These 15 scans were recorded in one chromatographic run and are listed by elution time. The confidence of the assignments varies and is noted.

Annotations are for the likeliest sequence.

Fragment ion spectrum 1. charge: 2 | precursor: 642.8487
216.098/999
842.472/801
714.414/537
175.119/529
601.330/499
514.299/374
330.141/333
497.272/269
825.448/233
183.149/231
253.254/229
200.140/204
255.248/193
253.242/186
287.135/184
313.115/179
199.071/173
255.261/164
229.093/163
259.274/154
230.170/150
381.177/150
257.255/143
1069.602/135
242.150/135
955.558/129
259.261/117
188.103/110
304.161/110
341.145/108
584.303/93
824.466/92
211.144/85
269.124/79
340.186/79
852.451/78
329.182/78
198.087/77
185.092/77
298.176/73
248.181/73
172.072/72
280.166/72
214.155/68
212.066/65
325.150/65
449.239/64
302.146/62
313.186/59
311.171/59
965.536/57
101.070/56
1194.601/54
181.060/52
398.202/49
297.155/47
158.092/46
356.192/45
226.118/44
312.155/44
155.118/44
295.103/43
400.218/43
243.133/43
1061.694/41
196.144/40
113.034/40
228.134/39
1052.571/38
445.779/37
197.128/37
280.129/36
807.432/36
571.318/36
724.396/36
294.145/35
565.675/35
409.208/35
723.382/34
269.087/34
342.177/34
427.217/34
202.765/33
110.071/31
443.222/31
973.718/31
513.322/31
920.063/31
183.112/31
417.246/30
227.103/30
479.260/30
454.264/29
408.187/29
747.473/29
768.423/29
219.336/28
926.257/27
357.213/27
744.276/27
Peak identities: y1 at 175.119, y2 at 304.161, y3 at 417.246, y4 at 514.299, y5 at 601.330, y6 at 714.414, y7 at 842.472, y8 at 955.558, y9 at 1069.602, b2 at 216.098, b3 at 330.141, b4 at 443.222, y1-NH3 at 158.092, y2-NH3 at 287.135, y3-NH3 at 400.218, y4-NH3 at 497.272, y5-NH3 at 584.303, y7-H2O at 824.466, y7-NH3 at 825.448, y9-NH3 at 1052.571, b2-H2O at 198.087, b2-NH3 at 199.071, b3-NH3 at 313.115, a2 at 188.103, a3 at 302.146, int. PI-CO at 183.149, int. SP at 185.092, int. NI-CO at 200.140, int. PI at 211.144, int. IQ-CO at 214.155, int. NI at 228.134, int. NN at 229.093, int. IQ at 242.150, int. IE at 243.133, int. LSP-H2O at 280.166, int. LSP at 298.176, int. QLS-H2O at 311.171, int. QLS at 329.182, int. PIE at 340.186, int. NNI at 342.177, int. NIQ at 356.192, int. SPIE at 427.217, imm Q at 101.070
Rank 1: TNNIQLSPIER (prob. 0.99)
Formula: C54H93N17O19

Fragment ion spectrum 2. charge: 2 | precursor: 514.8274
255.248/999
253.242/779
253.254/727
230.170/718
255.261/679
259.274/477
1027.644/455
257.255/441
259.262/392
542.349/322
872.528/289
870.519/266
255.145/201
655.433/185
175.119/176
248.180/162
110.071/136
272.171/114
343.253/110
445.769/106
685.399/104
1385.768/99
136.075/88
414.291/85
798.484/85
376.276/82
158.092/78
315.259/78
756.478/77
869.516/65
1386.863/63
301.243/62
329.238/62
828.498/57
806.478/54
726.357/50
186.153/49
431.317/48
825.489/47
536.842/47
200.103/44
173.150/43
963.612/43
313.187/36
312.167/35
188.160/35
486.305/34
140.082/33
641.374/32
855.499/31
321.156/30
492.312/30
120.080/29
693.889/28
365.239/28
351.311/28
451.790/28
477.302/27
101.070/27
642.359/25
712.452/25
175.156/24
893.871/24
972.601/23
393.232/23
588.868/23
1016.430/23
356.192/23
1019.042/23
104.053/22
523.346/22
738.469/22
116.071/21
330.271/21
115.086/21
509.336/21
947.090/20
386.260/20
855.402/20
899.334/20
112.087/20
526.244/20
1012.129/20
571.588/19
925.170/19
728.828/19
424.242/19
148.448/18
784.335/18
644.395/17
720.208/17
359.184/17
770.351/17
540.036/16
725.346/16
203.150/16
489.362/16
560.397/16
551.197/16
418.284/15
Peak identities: y1 at 175.119, y2 at 272.171, y4 at 486.305, y6 at 685.399, b1 at 343.253, b2 at 414.291, b3 at 542.349, b4 at 655.433, b5 at 756.478, y1-NH3 at 158.092, y2-NH3 at 255.145, y3-NH3 at 356.192, b5-H2O at 738.469, a1 at 315.259, p at 1027.644, imm Q at 101.070, imm R-NH3 at 112.087, intact tag at 230.170
Rank 1: [TMT6plex]-LAQLTPR isolated at M+1 (prob. 0.99)
Formula: C43[13C]4H83N12[15N]O12

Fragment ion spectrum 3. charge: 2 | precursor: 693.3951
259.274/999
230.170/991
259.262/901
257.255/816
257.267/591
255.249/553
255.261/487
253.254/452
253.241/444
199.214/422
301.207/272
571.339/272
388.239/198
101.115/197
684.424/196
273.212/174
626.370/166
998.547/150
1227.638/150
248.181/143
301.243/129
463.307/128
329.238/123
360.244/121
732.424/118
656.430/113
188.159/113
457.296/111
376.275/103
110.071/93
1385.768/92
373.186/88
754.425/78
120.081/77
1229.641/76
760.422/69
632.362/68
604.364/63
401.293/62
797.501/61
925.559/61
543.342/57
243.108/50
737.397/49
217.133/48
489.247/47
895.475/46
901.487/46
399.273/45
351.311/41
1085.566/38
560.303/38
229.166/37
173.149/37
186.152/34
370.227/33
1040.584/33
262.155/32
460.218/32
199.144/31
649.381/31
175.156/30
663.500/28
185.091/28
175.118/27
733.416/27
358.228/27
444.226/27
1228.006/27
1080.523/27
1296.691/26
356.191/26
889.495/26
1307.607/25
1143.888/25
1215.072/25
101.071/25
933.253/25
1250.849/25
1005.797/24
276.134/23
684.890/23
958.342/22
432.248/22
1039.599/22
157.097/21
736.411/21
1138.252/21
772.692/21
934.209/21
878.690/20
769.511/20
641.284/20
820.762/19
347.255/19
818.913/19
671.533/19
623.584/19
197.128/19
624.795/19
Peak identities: y1 at 376.275, y2 at 463.307, y3 at 626.370, y4 at 754.425, y5 at 901.487, y6 at 998.547, b1 at 301.207, b2 at 388.239, b4 at 632.362, b5 at 760.422, y4-H2O at 736.411, y4-NH3 at 737.397, b2-H2O at 370.227, a1 at 273.212, a2 at 360.244, a3 at 457.296, a4 at 604.364, a5 at 732.424, imm Q at 101.071, imm F at 120.081, intact tag at 230.170
Rank 1: [TMT6plex]-ASPFQYSK[TMT6plex] (prob. 0.95)
Formula: C59[13C]8H102N12[15N]2O17

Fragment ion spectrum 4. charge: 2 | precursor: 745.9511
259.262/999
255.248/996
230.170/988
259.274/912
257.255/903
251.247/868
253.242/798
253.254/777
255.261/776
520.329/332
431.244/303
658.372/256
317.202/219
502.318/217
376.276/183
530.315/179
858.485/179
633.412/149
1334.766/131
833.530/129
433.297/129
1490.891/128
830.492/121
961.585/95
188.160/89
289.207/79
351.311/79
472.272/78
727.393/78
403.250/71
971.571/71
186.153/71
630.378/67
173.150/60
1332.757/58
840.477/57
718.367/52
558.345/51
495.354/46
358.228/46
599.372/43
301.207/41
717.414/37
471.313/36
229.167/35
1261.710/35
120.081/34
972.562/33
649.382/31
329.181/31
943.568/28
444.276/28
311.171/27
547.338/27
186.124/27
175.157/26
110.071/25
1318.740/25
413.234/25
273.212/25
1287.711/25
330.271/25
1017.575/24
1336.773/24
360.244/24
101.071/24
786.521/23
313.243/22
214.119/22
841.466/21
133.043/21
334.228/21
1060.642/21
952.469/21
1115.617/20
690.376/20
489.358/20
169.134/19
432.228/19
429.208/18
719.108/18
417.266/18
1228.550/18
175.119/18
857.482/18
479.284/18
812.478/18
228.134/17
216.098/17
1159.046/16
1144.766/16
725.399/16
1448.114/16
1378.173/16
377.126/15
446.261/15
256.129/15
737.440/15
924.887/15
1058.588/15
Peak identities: y1 at 376.276, y2 at 433.297, y3 at 520.329, y4 at 633.412, y6 at 833.530, y6++ at 417.266, y7 at 961.585, b1 at 317.202, b2 at 431.244, b3 at 530.315, b4 at 658.372, b6 at 858.485, b7 at 971.571, b9 at 1115.617, y7-H2O at 943.568, b2-H2O at 413.234, b5-H2O at 727.393, b6-H2O at 840.477, b6-NH3 at 841.466, a1 at 289.207, a2 at 403.250, a3 at 502.318, a4 at 630.378, a6 at 830.492, p-NH3++ at 737.440, p at 1490.891, int. QSL-H2O at 311.171, int. QSL at 329.181, int. NVQS at 429.208, imm Q at 101.071, intact tag at 230.170
Rank 1: [TMT6plex]-SNVQSLISGK[TMT6plex] (prob. 0.99)
Formula: C59[13C]8H117N15[15N]2O20

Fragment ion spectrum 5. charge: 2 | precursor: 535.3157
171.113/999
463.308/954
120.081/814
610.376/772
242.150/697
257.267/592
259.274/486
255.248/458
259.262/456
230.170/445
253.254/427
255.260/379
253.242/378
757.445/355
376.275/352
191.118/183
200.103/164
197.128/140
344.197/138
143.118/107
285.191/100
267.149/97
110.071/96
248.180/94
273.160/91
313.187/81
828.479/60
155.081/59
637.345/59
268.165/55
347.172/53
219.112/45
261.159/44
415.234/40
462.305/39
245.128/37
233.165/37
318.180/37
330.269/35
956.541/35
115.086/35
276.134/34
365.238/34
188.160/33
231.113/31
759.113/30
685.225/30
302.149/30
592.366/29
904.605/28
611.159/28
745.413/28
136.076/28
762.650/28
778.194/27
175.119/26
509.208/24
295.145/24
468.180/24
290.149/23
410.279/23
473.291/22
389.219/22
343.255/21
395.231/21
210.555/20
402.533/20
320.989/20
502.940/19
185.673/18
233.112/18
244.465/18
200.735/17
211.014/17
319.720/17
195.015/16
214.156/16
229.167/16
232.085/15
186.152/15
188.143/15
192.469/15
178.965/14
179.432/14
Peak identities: y1 at 376.275, y2 at 463.308, y3 at 610.376, y4 at 757.445, y5 at 828.479, y7 at 956.541, b2 at 171.113, b3 at 242.150, b4 at 313.187, y3-H2O at 592.366, a2 at 143.118, a3 at 214.156, a4 at 285.191, int. AF-CO at 191.118, int. GAA at 200.103, int. AF at 219.112, int. FF-CO at 267.149, int. AAF at 290.149, int. FF at 295.145, int. GAAF at 347.172, imm F at 120.081, intact tag at 230.170
Rank 1: LGAAFFSK[TMT6plex] (prob. 0.99)
Formula: C49[13C]4H81N10[15N]O12

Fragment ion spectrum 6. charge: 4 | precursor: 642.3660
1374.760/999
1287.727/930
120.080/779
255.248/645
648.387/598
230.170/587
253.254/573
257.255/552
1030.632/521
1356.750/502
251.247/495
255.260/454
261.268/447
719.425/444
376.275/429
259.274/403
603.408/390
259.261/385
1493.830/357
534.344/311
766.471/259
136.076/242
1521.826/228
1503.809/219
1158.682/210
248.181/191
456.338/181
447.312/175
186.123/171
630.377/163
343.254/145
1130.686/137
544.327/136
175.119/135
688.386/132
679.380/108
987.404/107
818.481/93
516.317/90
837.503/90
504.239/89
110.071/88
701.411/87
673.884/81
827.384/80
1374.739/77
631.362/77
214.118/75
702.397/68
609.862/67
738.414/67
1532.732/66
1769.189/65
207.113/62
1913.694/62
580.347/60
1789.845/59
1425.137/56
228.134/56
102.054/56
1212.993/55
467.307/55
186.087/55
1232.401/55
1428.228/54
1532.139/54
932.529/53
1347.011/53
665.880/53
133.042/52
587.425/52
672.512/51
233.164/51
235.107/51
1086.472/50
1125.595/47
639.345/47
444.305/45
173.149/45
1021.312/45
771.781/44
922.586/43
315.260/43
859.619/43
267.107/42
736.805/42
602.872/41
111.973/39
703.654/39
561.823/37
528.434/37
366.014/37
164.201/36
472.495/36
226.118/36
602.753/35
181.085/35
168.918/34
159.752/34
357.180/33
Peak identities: y1 at 376.275, y2 at 447.312, y3 at 534.344, y4 at 648.387, y5 at 719.425, y7 at 932.529, b1 at 587.425, b5 at 1030.632, b6++ at 544.327, b7 at 1158.682, b8 at 1287.727, b9 at 1374.760, b10 at 1521.826, y4-H2O at 630.377, y4-NH3 at 631.362, y5-H2O at 701.411, y5-NH3 at 702.397, b9-H2O at 1356.750, b10-H2O at 1503.809, a2 at 672.512, a7 at 1130.686, a10 at 1493.830, int. AN at 186.087, int. NV-CO at 186.123, int. SF-CO at 207.113, int. NV at 214.118, int. IN at 228.134, int. SF at 235.107, imm E at 102.054, imm F at 120.080, intact tag at 230.170
Rank 1: [TMT6plex]-K[TMT6plex]ISQN[Deamidated]GAESFINVANSAK[TMT6plex] (prob. 0.98)
Formula: C104[13C]12H191N26[15N]3O35

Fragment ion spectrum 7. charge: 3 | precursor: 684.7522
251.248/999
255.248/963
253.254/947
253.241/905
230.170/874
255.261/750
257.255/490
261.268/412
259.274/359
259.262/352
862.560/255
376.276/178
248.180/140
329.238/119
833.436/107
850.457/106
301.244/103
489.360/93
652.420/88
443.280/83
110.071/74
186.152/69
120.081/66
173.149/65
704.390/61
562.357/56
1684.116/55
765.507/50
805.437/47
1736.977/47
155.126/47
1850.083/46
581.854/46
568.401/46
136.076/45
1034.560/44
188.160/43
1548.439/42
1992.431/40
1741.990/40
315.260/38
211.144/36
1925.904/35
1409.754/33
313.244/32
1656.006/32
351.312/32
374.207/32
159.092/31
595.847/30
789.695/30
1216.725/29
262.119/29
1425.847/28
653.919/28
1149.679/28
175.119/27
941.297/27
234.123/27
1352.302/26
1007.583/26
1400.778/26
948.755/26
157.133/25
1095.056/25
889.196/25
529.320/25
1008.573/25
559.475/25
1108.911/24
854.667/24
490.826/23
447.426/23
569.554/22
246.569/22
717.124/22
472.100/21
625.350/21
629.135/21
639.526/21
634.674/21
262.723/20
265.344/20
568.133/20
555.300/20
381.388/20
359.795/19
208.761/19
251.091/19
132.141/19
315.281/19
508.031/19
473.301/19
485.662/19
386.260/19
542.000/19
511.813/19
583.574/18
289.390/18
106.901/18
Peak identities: y1 at 376.276, y2 at 489.360, y3 at 652.420, y4 at 765.507, y5 at 862.560, b1 at 329.238, b2 at 443.280, b4 at 704.390, b5 at 833.436, b6++ at 595.847, a1 at 301.244, a3 at 562.357, a5 at 805.437, imm F at 120.081, imm Y at 136.076, intact tag at 230.170
Rank 1: [TMT6plex]-VNFNEK[TMT6plex]PLYLK[TMT6plex] (prob. 0.90)
Formula: C89[13C]12H161N18[15N]3O23

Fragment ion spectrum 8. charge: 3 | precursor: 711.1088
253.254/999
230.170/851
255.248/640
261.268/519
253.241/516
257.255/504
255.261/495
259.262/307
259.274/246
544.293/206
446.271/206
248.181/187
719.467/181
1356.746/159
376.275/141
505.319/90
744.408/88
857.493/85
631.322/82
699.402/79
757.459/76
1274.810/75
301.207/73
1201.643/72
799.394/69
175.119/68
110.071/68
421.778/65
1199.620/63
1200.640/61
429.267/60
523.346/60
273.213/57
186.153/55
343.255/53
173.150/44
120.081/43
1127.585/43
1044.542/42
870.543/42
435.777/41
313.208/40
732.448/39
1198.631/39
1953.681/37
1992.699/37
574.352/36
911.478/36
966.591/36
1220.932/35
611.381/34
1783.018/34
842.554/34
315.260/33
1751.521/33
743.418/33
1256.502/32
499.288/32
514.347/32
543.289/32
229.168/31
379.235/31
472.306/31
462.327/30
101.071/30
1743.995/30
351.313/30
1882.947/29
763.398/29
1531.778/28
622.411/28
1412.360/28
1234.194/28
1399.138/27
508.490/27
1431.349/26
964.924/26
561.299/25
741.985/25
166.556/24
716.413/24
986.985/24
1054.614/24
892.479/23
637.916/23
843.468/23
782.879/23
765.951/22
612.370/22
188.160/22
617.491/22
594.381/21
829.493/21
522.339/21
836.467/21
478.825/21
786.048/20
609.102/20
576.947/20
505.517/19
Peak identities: y1 at 376.275, y2 at 523.346, y3 at 622.411, y4 at 719.467, y7 at 1274.810, y7++ at 637.916, b1 at 301.207, b2 at 429.267, b3 at 544.293, b4 at 631.322, b5 at 744.408, b6 at 857.493, y9-H2O++ at 741.985, a1 at 273.213, a5 at 716.413, a6 at 829.493, imm Q at 101.071, imm F at 120.081, intact tag at 230.170
Rank 1: [TMT6plex]-AQN[Deamidated]SILPTK[TMT6plex]PVFK[TMT6plex] (prob. 0.90)
Formula: C91[13C]12H170N19[15N]3O25

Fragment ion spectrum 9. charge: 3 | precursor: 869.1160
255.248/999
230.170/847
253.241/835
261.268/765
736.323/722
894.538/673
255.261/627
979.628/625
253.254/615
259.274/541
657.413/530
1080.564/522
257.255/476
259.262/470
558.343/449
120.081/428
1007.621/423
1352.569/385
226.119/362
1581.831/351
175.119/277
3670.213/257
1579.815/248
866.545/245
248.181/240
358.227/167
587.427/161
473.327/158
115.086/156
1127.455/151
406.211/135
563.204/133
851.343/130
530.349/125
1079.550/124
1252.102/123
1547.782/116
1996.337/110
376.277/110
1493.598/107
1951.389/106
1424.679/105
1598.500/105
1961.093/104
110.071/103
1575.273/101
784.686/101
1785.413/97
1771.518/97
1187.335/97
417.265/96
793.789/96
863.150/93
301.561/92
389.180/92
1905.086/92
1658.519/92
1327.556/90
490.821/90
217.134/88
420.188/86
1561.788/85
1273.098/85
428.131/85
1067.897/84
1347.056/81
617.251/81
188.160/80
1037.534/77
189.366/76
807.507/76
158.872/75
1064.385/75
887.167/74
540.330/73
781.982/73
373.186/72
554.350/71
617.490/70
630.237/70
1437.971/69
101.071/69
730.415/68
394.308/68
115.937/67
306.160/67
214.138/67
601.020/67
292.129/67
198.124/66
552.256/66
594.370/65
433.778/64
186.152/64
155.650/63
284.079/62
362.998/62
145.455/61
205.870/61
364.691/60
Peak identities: y1 at 175.119, y2 at 306.160, y6 at 736.323, y7 at 851.343, y9 at 1127.455, y11 at 1352.569, b1 at 587.427, b3 at 807.507, b4 at 894.538, b5 at 1007.621, y4-NH3 at 563.204, a4 at 866.545, a5 at 979.628, imm Q at 101.071, imm F at 120.081, intact tag at 230.170
Rank 1: [TMT6plex]-K[TMT6plex]YGSIVFPQFEN[Deamidated]GVNC[Carbamidomethyl]MR (prob. 0.99)
Formula: C111[13C]8H183N27[15N]2O32S2

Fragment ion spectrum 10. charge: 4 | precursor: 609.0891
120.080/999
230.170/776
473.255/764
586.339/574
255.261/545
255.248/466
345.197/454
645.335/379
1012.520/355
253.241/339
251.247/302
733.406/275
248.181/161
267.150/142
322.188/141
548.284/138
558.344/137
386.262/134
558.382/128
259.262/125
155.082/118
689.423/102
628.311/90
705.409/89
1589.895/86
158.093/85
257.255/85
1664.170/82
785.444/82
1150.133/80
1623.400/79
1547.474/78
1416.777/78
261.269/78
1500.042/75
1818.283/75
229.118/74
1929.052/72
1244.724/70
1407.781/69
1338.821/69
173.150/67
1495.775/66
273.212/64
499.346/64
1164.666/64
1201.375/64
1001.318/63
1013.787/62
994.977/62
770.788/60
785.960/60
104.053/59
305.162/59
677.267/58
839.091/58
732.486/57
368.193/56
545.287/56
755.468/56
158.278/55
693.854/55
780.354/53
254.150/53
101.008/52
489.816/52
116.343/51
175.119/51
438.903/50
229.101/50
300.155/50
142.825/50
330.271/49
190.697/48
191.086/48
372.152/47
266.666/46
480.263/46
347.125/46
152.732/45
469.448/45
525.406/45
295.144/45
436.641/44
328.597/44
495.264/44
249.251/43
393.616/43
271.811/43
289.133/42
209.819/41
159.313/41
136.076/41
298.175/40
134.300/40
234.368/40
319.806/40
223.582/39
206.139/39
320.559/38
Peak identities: y1 at 175.119, y2 at 322.188, y4 at 548.284, y5 at 645.335, y9 at 1012.520, y12++ at 785.444, b1 at 345.197, b2 at 473.255, b3 at 586.339, b4 at 733.406, y1-NH3 at 158.093, y2-NH3 at 305.162, y5-NH3 at 628.311, a3 at 558.344, a4 at 705.409, int. PGV at 254.150, int. PGVN at 368.193, int. SLK[TMT6plex] at 558.382, int. MSLK[TMT6plex] at 689.423, imm M at 104.053, imm F at 120.080, intact tag at 230.170
Rank 1: [TMT6plex]-N[Deamidated]QIFMSLK[TMT6plex]PGVNPPEFR (prob. 0.99)
Formula: C106[13C]8H179N25[15N]2O29S

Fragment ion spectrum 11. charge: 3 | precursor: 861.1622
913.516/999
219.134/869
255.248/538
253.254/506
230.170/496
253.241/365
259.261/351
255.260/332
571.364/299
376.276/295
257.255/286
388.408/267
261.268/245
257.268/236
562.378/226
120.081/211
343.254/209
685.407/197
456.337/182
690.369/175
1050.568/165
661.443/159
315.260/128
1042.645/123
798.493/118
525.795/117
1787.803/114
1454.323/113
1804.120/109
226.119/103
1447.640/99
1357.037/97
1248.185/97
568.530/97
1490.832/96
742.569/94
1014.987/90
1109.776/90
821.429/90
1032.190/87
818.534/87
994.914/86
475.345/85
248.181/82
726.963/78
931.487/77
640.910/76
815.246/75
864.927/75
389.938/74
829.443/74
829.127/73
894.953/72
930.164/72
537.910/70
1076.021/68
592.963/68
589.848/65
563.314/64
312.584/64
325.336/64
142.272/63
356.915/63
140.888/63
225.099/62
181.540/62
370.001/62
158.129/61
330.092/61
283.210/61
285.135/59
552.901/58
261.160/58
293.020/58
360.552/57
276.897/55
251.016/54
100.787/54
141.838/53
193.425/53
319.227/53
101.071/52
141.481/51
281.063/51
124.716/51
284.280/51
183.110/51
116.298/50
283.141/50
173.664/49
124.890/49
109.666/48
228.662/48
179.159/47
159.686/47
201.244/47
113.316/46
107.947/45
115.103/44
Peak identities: y1 at 376.276, y2 at 475.345, y3 at 562.378, y4 at 661.443, y8 at 1042.645, b1 at 343.254, b2 at 456.337, b3 at 571.364, b4 at 685.407, b5 at 798.493, b6 at 913.516, b7 at 1050.568, b7++ at 525.795, a1 at 315.260, int. PQG at 283.141, imm Q at 101.071, imm F at 120.081, intact tag at 230.170
Rank 1: [TMT6plex]-LLN[Deamidated]NLDHFQITPQGVVSVK[TMT6plex] (prob. 0.98)
Formula: C112[13C]8H195N27[15N]2O33

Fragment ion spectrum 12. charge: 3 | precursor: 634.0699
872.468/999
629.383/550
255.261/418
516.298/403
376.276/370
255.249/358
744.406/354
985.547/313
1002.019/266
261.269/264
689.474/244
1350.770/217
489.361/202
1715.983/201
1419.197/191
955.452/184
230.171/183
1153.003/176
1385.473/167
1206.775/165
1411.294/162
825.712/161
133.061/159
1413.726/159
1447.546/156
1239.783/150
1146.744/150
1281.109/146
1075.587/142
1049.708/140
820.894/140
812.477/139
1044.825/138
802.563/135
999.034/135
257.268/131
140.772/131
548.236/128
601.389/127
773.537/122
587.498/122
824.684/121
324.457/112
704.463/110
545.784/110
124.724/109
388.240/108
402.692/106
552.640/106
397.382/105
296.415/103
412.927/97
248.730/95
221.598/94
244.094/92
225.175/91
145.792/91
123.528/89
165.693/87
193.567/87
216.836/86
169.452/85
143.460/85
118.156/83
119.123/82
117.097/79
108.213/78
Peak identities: y1 at 376.276, y2 at 489.361, y4 at 689.474, y5 at 802.563, b2 at 388.240, b3 at 516.298, b4 at 629.383, b5 at 744.406, b6 at 872.468, b7 at 985.547, a4 at 601.389, intact tag at 230.171
Rank 1: [TMT6plex]-GTQLN[Deamidated]QILISILK[TMT6plex] (prob. 0.99)
Formula: C81[13C]8H156N18[15N]2O24

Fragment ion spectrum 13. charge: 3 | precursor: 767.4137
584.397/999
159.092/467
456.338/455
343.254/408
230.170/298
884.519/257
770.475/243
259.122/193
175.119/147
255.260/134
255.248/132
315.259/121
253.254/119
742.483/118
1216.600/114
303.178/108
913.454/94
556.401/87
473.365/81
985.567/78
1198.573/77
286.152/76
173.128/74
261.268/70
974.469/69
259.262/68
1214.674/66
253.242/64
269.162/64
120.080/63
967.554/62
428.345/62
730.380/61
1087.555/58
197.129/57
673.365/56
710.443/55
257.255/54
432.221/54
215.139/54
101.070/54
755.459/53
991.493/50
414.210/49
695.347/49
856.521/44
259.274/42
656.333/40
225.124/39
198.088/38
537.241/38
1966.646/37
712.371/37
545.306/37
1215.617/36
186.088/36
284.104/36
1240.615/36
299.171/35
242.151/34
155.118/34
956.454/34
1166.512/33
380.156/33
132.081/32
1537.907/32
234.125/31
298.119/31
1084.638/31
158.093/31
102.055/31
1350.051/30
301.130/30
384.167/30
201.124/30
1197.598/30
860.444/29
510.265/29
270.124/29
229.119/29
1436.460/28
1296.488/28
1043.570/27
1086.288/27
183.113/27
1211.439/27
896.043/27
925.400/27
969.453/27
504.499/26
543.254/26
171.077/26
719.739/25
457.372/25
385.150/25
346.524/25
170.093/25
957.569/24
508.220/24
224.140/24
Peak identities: y1 at 175.119, y2 at 303.178, y3 at 432.221, y4 at 545.306, y5 at 673.365, y6 at 730.380, y8 at 974.469, y9 at 1087.555, y10 at 1216.600, b1 at 343.254, b2 at 456.338, b3 at 584.397, b4 at 770.475, b5 at 884.519, b6 at 985.567, b7 at 1084.638, y1-NH3 at 158.093, y2-NH3 at 286.152, y3-H2O at 414.210, y5-NH3 at 656.333, y6-H2O at 712.371, y8-H2O at 956.454, b6-H2O at 967.554, a1 at 315.259, a2 at 428.345, a3 at 556.401, a4 at 742.483, a5 at 856.521, a6 at 957.569, int. TV-CO at 173.128, int. TV-H2O at 183.113, int. GQ at 186.088, int. TV at 201.124, int. VE at 229.119, int. IQ at 242.151, int. GQL at 299.171, int. WN at 301.130, imm Q at 101.070, imm E at 102.055, imm F at 120.080, imm W at 159.092, intact tag at 230.170
Rank 1: [TMT6plex]-LIQWNTVEIN[Ammonia-loss]FGQLEQR (prob. 0.65)

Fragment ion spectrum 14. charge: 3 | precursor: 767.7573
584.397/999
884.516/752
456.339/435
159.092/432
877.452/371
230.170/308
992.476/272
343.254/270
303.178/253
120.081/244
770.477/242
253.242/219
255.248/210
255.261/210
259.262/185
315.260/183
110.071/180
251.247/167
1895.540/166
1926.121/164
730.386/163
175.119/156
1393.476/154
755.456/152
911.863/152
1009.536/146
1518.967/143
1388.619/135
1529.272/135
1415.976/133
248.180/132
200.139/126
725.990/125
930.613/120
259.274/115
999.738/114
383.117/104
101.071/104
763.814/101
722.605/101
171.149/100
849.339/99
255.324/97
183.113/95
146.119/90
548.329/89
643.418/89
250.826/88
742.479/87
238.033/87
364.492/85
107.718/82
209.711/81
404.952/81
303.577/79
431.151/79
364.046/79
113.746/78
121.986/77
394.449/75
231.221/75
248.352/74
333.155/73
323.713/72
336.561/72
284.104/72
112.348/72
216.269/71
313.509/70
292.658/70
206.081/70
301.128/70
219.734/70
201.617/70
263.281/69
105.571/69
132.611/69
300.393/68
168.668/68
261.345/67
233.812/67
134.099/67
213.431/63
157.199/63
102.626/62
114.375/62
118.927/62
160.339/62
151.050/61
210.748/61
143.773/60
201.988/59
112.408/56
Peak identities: y1 at 175.119, y2 at 303.178, y6 at 730.386, y7 at 877.452, y8 at 992.476, b1 at 343.254, b2 at 456.339, b3 at 584.397, b4 at 770.477, b5 at 884.516, a1 at 315.260, a4 at 742.479, int. FGQ at 333.155, imm Q at 101.071, imm F at 120.081, imm W at 159.092, intact tag at 230.170
Rank 1: [TMT6plex]-LIQWNVVQVN[Deamidated]FGQLEQR (prob. 0.90)
Formula: C102[13C]4H166N27[15N]O29

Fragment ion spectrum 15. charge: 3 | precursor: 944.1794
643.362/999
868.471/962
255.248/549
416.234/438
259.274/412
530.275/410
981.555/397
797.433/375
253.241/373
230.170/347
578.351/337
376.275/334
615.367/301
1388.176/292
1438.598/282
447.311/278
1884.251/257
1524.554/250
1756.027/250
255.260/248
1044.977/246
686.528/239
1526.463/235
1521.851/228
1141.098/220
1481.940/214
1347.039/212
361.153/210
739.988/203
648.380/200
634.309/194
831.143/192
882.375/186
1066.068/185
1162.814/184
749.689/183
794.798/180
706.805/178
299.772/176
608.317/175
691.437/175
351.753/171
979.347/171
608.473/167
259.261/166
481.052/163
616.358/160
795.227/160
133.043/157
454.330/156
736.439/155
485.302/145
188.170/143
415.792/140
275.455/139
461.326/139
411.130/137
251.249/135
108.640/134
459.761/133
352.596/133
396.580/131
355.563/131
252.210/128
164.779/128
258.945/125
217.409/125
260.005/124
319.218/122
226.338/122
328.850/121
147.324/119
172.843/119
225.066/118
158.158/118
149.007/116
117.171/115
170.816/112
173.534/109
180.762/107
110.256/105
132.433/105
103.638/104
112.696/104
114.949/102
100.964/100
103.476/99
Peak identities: y1 at 376.275, y2 at 447.311, y3 at 578.351, y4 at 691.437, b2 at 416.234, b3 at 530.275, b4 at 643.362, b6 at 797.433, b7 at 868.471, b8 at 981.555, a4 at 615.367, int. IC[Carbamidomethyl]S at 361.153, imm C(cam) at 133.043, intact tag at 230.170
Rank 1: [TMT6plex]-AN[Deamidated]NLPGAIC[Carbamidomethyl]SLVQGGADIGTLMAK[TMT6plex] (prob. 0.85)
Formula: C116[13C]8H210N30[15N]2O38S2

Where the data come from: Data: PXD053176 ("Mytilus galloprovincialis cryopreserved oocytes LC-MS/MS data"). The sample is from Mytilus galloprovincialis. Experimental condition: material: oocytes; multiplexed conditions: seawater control, DMSO 1.5 M, ethylene glycol 1.5 M, each cryoprotectant with flash freezing or monitored slow freezing; fraction: 7. Enzyme: trypsin. Note that the instrument was LTQ Orbitrap Elite.